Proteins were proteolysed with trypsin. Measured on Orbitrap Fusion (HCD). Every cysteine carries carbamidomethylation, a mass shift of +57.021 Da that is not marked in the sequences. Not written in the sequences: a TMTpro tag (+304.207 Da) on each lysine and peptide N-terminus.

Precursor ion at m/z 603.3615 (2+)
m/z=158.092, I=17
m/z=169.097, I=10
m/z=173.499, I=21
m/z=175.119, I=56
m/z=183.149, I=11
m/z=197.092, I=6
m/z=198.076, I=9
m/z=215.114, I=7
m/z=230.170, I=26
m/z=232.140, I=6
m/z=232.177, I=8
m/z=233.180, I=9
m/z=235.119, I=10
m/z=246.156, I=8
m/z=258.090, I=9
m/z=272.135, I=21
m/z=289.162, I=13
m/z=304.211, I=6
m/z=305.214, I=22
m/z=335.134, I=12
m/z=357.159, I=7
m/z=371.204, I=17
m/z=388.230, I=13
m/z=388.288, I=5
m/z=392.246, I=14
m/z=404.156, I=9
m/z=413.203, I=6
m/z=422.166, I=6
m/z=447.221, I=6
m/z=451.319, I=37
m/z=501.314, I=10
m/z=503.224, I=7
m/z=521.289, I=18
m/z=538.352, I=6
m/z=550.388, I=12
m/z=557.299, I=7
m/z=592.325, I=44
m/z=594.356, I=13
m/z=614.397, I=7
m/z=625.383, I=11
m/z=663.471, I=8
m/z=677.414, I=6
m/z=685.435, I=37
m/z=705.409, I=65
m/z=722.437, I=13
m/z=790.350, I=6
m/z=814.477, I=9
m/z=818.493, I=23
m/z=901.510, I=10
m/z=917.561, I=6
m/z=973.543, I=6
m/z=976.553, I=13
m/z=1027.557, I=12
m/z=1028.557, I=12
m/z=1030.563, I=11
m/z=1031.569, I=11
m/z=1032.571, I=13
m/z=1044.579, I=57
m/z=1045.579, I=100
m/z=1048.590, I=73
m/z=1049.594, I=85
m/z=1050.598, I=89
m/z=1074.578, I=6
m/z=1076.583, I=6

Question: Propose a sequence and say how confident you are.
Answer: SEAIIVGGR, firm

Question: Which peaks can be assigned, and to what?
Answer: 175.12 y_1; 232.14 y_2; 289.16 y_3; 388.23 y_4; 501.31 y_5; 614.40 y_6; 685.44 y_7; 814.48 y_8; 392.25 b_1; 521.29 b_2; 592.33 b_3; 705.41 b_4; 818.49 b_5; 917.56 b_6; 158.09 y_1-17; 215.11 y_2-17; 272.14 y_3-17; 371.20 y_4-17; 677.41 a_4; 594.36 p-18^2; 305.21 intact tag

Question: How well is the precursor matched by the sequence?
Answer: The calculated m/z comes out at 603.3623, for an error of -1.3 ppm.

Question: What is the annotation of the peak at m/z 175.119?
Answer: m/z 175.119 corresponds to y_1, i.e. the last residue (R), charge 1+.

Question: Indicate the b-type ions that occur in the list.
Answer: b1, b2, b3, b4, b5 and b6.